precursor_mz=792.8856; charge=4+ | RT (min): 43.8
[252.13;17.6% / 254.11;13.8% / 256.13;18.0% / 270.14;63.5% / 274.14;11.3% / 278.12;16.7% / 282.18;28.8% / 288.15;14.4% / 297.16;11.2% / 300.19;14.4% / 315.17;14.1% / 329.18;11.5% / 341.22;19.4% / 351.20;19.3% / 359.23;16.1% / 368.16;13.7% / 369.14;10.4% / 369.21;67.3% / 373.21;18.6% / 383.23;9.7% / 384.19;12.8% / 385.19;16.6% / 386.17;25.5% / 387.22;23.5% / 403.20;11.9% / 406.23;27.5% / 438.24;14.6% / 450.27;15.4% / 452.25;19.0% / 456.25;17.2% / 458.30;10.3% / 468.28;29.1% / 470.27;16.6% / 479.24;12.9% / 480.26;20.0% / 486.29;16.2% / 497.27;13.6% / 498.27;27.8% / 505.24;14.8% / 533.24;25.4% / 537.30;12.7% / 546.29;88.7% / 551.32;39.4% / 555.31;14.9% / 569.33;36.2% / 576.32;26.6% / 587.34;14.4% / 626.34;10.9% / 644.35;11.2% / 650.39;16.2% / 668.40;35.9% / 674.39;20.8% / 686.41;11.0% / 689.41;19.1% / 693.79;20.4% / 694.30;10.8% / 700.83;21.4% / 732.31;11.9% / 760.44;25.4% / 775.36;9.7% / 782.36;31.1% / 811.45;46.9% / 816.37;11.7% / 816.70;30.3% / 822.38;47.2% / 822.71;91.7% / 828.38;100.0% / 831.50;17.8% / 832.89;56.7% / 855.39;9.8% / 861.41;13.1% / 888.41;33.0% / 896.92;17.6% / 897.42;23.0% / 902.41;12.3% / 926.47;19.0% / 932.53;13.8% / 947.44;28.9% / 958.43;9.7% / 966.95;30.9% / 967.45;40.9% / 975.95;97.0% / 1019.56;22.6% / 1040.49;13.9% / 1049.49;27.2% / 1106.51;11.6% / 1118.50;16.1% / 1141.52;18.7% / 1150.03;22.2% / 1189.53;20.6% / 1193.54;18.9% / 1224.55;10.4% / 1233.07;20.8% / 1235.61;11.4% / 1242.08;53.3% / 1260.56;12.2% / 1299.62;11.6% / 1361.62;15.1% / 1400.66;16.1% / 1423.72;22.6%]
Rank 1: LSSVVTVPSSNFGTQTYTC(cam)NVDHKPSNTK (almost certain, 99%)
Formula: C135H214N38O48S
Theoretical neutral mass: 3167.5193 Da
Cleavages seen: 20 of 28
Protein's organism: Homo sapiens
Measured neutral mass: 3167.513 Da
Annotation: y5 at 546.29, y6 at 674.39, y7 at 811.45, y7++ at 406.23, y8 at 926.47, y11 at 1299.62, y12 at 1400.66, y12++ at 700.83, y13++ at 782.36, y14++ at 832.89, y15++ at 896.92, y16++ at 947.44, y17++ at 975.95, y18++ at 1049.49, y19++ at 1106.51, y20++ at 1150.03, y21++ at 1193.54, y22++ at 1242.08, y22+++ at 828.38, y23+++ at 861.41, b3 at 288.15, b4 at 387.22, b5 at 486.29, b6 at 587.34, b7 at 686.41, y6-NH3++ at 329.18, y15-NH3++ at 888.41, y17-H2O++ at 966.95, y17-NH3++ at 967.45, y18-H2O++ at 1040.49, y20-NH3++ at 1141.52, y22-H2O++ at 1233.07, b3-H2O at 270.14, b4-H2O at 369.21, b5-H2O at 468.28, b6-H2O at 569.33, b7-H2O at 668.40, a4 at 359.23, a5 at 458.30, internal SSV-H2O at 256.13, internal SSV at 274.14, internal VVT-H2O at 282.18, internal VVT at 300.19, internal SSVV at 373.21, internal PSSN at 386.17, internal PSSNF at 533.24, y15++ 13C at 897.42

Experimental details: This one is from Homo sapiens. Fragmentation = HCD.